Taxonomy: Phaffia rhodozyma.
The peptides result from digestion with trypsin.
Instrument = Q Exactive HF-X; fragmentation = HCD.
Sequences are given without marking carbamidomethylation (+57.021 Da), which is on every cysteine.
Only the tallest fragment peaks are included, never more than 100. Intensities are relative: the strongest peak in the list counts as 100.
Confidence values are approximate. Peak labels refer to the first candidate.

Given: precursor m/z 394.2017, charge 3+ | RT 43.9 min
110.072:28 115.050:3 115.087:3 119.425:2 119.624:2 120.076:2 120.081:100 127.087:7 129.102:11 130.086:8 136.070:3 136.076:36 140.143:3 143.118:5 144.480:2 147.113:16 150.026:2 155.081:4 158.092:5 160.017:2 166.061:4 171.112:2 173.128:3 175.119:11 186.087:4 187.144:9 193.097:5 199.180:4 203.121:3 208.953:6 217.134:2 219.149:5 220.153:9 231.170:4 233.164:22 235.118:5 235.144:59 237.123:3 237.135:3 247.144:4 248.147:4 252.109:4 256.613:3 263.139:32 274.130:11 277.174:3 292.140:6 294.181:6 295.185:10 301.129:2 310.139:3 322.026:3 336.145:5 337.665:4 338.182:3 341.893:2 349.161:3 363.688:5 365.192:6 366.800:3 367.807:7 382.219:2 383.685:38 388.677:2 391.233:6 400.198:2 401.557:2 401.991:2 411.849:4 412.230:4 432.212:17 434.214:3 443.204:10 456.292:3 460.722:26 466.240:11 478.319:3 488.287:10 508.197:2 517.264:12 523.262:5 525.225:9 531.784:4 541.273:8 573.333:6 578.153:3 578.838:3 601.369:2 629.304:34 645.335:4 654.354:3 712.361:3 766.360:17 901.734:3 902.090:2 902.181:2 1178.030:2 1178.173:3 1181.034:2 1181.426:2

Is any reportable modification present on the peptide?
No, none.

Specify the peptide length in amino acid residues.
The peptide has 9 residues.

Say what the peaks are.
175.119: y1 +R, 338.182: y2 +Y, 466.240: y3 +Q, 629.304: y4 +Y, 766.360: y5 +H, 383.685: y5^2, 432.212: y6^2 +P, 460.722: y7^2 +G, 517.264: y8^2 +L, 158.092: y1-NH3, 233.164: a2, 127.087: internal GP-CO, 143.118: internal LG-CO, 155.081: internal GP, 171.112: internal LG, 235.118: internal PH, 292.140: internal GPH, 301.129: internal HY, 110.072: immonium H, 120.081: immonium F, 136.076: immonium Y

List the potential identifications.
{"FLGPHYQYR": "99%"}

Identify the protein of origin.
Delta 12 fatty acid desaturase (A0A0F7STI1), residues 379 to 387.

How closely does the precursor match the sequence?
By calculation the m/z is 394.2015, which means an error of +0.6 ppm.

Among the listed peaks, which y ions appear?
y1, y2, y3, y4, y5, y6, y7 and y8.